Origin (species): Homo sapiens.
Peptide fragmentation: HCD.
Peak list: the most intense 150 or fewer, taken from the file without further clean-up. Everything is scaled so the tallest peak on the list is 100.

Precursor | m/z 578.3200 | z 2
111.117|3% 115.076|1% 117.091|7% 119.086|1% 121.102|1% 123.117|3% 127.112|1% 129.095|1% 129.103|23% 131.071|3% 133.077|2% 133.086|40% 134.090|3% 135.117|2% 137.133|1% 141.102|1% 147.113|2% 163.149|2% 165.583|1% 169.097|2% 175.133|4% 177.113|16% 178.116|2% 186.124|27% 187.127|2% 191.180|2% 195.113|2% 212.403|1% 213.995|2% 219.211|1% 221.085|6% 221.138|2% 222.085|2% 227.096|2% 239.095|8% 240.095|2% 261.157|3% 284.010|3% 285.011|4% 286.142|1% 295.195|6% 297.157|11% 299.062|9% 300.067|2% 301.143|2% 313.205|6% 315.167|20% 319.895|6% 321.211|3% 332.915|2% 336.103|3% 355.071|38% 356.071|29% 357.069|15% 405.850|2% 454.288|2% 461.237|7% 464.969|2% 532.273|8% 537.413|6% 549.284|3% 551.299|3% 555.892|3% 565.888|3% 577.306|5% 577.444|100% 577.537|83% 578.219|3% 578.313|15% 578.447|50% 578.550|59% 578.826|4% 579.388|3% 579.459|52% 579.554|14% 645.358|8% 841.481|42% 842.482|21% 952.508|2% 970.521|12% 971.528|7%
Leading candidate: GKEPVLAAENK
Estimated confidence: 90%
Other possibilities: nothing close
Modifications: none; Elemental formula: C50H86N14O17; Theoretical neutral mass: 1154.6295 Da; Precursor error: -3.5 ppm; Bonds covered: 7 of 10; From protein: DNA-dependent metalloprotease SPRTN (SPRTN, Q9H040); Location: 229-239; Species: Homo sapiens; Precursor neutral mass: 1154.625 Da; Order taken from the database: G1-K2, P4-V5, A8-E9
Matched peaks:
129.103  y1-H2O
147.113  y1
169.097  b2-NH3
186.124  b2
187.127  b2 13C
261.157  y2
297.157  b3-H2O
315.167  b3
461.237  y4
532.273  y5
645.358  y6
841.481  y8
842.482  y8 13C
952.508  y9-H2O
970.521  y9
971.528  y9 13C